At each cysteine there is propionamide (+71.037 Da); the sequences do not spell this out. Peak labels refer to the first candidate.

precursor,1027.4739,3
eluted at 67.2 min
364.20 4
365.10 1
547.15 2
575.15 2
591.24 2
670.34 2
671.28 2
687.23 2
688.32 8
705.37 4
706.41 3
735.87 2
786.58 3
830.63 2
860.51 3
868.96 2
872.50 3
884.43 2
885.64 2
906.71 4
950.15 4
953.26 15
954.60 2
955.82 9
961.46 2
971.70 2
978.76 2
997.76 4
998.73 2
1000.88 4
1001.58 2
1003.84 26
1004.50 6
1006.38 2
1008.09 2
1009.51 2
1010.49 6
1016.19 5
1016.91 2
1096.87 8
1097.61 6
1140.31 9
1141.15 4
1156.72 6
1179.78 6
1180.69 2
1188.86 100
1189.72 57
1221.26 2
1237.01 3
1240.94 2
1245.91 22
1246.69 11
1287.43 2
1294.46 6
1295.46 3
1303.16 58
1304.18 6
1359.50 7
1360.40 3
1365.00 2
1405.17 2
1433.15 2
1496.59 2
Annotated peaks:
1188.86: y20++
1003.84: y17++
1245.91: y21++
953.26: y16++
1140.31: y19++
955.82: y24+++
688.32: b6-NH3
364.20: b3
705.37: b6
786.58: y14++
872.50: b8-NH3
868.96: y22+++
884.43: y8
Putative peptide: TDFINNPSWTWM(+15.99)TTEQDIGSHSIEVR 98%
Mods: oxidation on M12; Formula: C134H198N36O46S; Theoretical neutral mass: 3079.3982 Da; Matched intensity: 43%; Bonds covered: 10 of 25; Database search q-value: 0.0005; Measured neutral mass: 3079.400 Da; Stretches of unproven order: T1-D2, S8-W9, W11-M12, T13-I18, G19-R26

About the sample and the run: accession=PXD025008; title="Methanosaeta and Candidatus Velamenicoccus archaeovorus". The sample: run type: fraction series; organism: Methanosaeta and Candidatus Velamenicoccus archaeovorus (enrichment culture); material: cells; medium: methanogenic medium with limonene as carbon source; fraction: gel slice 01. Proteins were digested with trypsin. Instrument: LTQ Orbitrap Velos, CID. Fragments were measured at unit resolution, so match them within 0.5 m/z.